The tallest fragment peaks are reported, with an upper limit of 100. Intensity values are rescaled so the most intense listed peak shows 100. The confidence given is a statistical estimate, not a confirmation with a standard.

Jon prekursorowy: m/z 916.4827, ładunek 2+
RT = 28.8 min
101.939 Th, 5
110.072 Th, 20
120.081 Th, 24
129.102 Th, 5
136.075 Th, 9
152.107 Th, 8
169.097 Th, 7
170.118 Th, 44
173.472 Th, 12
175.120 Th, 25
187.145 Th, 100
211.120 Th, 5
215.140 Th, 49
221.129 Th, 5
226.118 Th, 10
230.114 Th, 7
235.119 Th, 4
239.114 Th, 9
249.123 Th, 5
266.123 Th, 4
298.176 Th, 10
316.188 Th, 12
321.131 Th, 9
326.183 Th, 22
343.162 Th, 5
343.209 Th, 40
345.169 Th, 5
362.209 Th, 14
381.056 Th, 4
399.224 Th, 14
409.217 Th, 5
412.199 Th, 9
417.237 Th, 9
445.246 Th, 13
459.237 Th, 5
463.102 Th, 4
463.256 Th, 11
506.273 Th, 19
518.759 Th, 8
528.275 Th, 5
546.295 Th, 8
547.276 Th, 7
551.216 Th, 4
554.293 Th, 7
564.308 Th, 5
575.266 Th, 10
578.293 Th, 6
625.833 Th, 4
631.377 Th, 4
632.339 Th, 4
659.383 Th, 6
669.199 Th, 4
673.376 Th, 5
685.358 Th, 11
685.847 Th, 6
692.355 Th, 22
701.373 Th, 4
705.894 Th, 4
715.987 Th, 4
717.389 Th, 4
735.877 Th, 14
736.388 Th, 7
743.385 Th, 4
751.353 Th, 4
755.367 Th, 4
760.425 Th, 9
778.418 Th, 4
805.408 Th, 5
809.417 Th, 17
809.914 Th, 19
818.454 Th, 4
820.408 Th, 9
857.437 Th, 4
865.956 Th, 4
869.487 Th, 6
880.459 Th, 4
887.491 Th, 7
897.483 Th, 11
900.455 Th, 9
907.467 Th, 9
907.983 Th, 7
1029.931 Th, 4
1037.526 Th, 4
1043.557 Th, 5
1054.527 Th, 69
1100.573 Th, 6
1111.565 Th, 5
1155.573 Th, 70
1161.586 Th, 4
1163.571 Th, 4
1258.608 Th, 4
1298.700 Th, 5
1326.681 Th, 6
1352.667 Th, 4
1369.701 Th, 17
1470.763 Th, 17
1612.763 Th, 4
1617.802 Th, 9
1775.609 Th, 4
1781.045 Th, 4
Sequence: TLFTK[hydroxyisobutyryl]THPQWYPAR
Certainty: 0.90
Chemical formula: C87H126N22O22 | Bonds covered: 12 of 13 | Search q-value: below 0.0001 | Protein: Very-long-chain enoyl-CoA reductase (Tecr, Q9CY27) | Location: 34-47 | Taxon: Mus musculus | Neutral mass: 1830.951 Da | Stretches of unproven order: P12-A13
Peak annotations:
* 175.120 = y1
* 343.209 = y3
* 506.273 = y4
* 692.355 = y5
* 820.408 = y6
* 459.237 = y7++
* 1054.527 = y8
* 1155.573 = y9
* 578.293 = y9++
* 1369.701 = y10
* 685.358 = y10++
* 1470.763 = y11
* 735.877 = y11++
* 809.417 = y12++
* 865.956 = y13++
* 215.140 = b2
* 362.209 = b3
* 463.256 = b4
* 1326.681 = b10
* 326.183 = y3-NH3
* 1352.667 = y10-NH3
* 857.437 = y13-NH3++
* 445.246 = b4-H2O
* 659.383 = b5-H2O
* 760.425 = b6-H2O
* 897.483 = b7-H2O
* 187.145 = a2
* 1298.700 = a10
* 907.467 = precursor-H2O++
* 169.097 = PA internal
* 211.120 = TH-CO internal
* 221.129 = FT-CO internal
* 226.118 = PQ internal
* 235.119 = HP internal
* 239.114 = TH internal
* 249.123 = FT internal
* 298.176 = TK[hydroxyisobutyryl]-H2O internal
* 316.188 = TK[hydroxyisobutyryl] internal
* 399.224 = TK[hydroxyisobutyryl]T-H2O internal
* 412.199 = PQW internal
* 417.237 = TK[hydroxyisobutyryl]T internal
* 554.293 = TK[hydroxyisobutyryl]TH internal
* 564.308 = FTK[hydroxyisobutyryl]T internal
* 575.266 = PQWY internal
* 110.072 = immonium H
* 120.081 = immonium F
* 136.075 = immonium Y
* 809.914 = y12++ M+1

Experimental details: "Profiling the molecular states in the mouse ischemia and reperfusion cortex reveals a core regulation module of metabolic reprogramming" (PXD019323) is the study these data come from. The sample material stems from Mus musculus. Protein cleavage by trypsin. Setup: Q Exactive Plus, HCD.